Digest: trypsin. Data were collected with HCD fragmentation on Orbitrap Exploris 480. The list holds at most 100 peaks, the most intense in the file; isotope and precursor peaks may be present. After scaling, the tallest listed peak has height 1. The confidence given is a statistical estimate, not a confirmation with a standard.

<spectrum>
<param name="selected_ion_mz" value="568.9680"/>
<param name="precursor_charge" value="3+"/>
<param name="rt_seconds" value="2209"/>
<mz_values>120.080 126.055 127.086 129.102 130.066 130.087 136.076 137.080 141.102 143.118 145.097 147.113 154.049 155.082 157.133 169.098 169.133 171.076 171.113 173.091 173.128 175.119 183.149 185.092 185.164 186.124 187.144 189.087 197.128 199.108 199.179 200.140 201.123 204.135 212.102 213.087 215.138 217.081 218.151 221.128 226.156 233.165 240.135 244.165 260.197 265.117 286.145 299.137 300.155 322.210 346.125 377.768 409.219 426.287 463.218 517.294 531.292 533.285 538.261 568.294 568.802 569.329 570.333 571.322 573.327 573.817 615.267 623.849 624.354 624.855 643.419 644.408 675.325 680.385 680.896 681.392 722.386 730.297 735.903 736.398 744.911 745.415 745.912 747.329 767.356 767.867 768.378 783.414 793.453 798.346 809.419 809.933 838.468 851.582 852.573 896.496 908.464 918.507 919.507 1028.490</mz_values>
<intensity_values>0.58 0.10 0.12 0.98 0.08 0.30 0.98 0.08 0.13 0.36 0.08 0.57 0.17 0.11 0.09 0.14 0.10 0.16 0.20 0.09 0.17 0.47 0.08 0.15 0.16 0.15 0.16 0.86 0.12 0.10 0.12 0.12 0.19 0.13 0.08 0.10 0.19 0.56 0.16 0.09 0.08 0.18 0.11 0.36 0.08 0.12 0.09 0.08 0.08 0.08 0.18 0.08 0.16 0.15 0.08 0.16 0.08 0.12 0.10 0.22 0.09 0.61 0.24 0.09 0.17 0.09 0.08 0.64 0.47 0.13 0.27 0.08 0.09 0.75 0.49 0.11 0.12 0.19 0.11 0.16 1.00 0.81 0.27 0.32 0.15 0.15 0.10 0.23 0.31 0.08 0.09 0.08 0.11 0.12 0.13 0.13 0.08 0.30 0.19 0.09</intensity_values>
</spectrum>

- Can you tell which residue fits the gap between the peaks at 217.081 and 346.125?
  The gap amounts to 129.044; the matching residue is glutamate (E) at residue mass 129.043.

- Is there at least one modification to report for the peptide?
  None to report.

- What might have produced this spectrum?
  SEELTARPVAIEYAR [99%]

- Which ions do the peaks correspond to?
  {"136.076": "Imm-Y", "137.080": "Imm-Y iso1", "175.119": "y(1)", "189.087": "a(2)", "217.081": "b(2)", "346.125": "b(3)", "409.219": "y(3)", "538.261": "y(4)", "573.327": "y(10)^2+", "623.849": "y(11)^2+", "624.354": "y(11)^2+ iso1", "624.855": "y(11)^2+ iso2", "680.385": "y(12)^2+", "722.386": "y(6)", "735.903": "y(13)-H2O^2+", "736.398": "y(13)-NH3^2+", "744.911": "y(13)^2+", "745.415": "y(13)^2+ iso1", "745.912": "y(13)^2+ iso2", "918.507": "y(8)", "919.507": "y(8) iso1"}